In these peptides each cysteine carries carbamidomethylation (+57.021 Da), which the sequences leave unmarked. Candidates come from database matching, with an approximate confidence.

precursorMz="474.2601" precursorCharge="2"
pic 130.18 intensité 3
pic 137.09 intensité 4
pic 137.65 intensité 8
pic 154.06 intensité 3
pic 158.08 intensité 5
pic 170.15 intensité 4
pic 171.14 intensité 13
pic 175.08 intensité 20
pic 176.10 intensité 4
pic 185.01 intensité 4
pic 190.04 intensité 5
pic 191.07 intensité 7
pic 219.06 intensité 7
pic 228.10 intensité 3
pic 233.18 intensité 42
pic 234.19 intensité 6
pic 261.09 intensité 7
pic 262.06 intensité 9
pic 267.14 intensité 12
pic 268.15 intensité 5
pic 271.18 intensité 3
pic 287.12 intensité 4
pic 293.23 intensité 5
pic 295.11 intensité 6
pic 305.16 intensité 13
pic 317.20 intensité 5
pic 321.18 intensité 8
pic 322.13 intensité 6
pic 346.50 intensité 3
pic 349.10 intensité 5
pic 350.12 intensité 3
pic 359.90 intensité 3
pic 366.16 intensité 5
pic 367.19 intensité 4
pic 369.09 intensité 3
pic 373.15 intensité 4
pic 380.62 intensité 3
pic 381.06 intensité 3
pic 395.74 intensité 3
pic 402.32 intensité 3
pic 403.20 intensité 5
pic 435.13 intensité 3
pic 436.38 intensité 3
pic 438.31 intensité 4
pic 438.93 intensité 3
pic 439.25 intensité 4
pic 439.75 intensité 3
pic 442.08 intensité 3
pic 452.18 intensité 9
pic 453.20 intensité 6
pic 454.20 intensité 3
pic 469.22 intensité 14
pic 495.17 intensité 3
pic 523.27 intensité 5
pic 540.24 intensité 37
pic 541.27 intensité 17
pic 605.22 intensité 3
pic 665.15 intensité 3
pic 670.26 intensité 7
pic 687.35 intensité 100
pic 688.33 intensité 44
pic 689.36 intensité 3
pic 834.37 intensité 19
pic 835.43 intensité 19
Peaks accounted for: 158.08 = y1-NH3 | 175.08 = y1 | 233.18 = a2 | 261.09 = b2 | 305.16 = y2-NH3 | 322.13 = y2 | 452.18 = y3-NH3 | 469.22 = y3 | 523.27 = y4-NH3 | 540.24 = y4 | 541.27 = y4 isotope | 670.26 = y5-NH3 | 687.35 = y5 | 688.33 = y5 isotope | 834.37 = y6
Interpretation: LFFAFFR
Assignment confidence: high
Close rivals: nothing close
Molecular formula: C51H66N10O8 | Monoisotopic mass: 946.5065 Da | Error: -0.9 ppm | Bond coverage: 6 of 6 | Source protein: Glycosyl transferase, group 1 (Tery_3180, Q10ZL9) | Stretches of unproven order: none

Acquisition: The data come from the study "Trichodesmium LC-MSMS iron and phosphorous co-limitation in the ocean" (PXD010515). Source organism: Trichodesmium erythraeum IMS101. Sample details: strain: IMS101. The digesting enzyme was trypsin. The peptides were measured on Orbitrap Fusion. The fragment scans are low resolution (about ±0.5 m/z).